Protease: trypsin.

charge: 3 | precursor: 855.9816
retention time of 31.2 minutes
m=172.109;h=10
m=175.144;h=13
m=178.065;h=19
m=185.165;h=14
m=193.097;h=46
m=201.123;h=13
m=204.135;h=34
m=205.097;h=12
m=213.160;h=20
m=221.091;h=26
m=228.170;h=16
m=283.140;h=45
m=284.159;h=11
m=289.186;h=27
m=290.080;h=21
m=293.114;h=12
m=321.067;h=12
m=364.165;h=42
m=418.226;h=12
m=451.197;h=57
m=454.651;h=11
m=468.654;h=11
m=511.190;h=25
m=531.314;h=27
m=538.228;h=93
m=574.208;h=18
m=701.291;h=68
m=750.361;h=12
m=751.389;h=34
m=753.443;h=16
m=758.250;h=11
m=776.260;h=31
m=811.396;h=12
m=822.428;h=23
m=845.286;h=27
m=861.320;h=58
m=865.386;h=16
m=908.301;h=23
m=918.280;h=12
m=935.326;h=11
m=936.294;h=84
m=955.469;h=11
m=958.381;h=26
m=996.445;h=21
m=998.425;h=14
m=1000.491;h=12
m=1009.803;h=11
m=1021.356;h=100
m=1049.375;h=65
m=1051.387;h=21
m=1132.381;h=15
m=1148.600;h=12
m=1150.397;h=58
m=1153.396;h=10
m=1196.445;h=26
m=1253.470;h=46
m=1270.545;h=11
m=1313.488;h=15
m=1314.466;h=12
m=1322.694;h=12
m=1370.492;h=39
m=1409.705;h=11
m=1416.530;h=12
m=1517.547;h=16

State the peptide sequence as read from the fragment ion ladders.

The 3+ precursor ion, m/z 855.9816, has neutral mass 2564.923 Da.

Stepping through the y ions from the C-terminus, beginning from water plus a proton (19.018):
y2 204.135: +185.117 = maybe G + K; order not shown
y3 364.165: +160.030 = C(+57.02)
y4 451.197: +87.032 = S
y5 538.228: +87.031 = S
y6 701.291: +163.063 = Y
y7 861.320: +160.029 = C(+57.02)
y8 1021.356: +160.036 = C(+57.02)
y9 1150.397: +129.041 = E
y11 1370.492: +220.095 = maybe G + Y; order not shown
y12 1517.547: +147.055 = F
What is left from the last y ion to MH+: 1048.38 = a stretch that the mass alone does not identify

Start at 1.007 (a proton) and follow the b series from the N-terminus:
b2 290.080: +289.073 = maybe C(+57.02) + E; order not shown
b4 574.208: +284.128 = maybe F + H; order not shown
b6 776.260: +202.052 = maybe D + S; order not shown
b7 936.294: +160.034 = C(+57.02)
b8 1049.375: +113.081 = L/I
b9 1196.445: +147.070 = F
b10 1253.470: +57.025 = G
b11 1416.530: +163.060 = Y

These steps get as far as [gap 289.073][gap 284.128][gap 202.052]C[Carbamidomethyl]LFGYEC[Carbamidomethyl]C[Carbamidomethyl]YSSC[Carbamidomethyl][gap 185.117], leaving the gaps open. Each L may be isoleucine.

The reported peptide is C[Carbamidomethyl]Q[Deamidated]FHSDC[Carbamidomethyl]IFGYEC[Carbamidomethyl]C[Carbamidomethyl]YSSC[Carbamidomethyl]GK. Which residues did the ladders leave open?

- C[Carbamidomethyl]Q[Deamidated]: calculated 289.073, observed 289.073
- FH: calculated 284.127, observed 284.128
- SD: calculated 202.059, observed 202.052
- GK: calculated 185.116, observed 185.117
Calculated mass 2564.916 Da; observed 2564.923 Da.

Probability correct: 99%
Annotated peaks:
193.097 internal GY-CO
204.135 y2
205.097 internal FG
221.091 internal GY
290.080 b2
293.114 internal YE
321.067 internal C[Carbamidomethyl]C[Carbamidomethyl]
364.165 y3
451.197 y4
468.654 b7^2
538.228 y5
574.208 b4
701.291 y6
758.250 b6-H2O
776.260 b6
861.320 y7
908.301 a7
918.280 b7-H2O
936.294 b7
1021.356 y8
1049.375 b8
1132.381 y9-H2O
1150.397 y9
1196.445 b9
1253.470 b10
1370.492 y11
1416.530 b11
1517.547 y12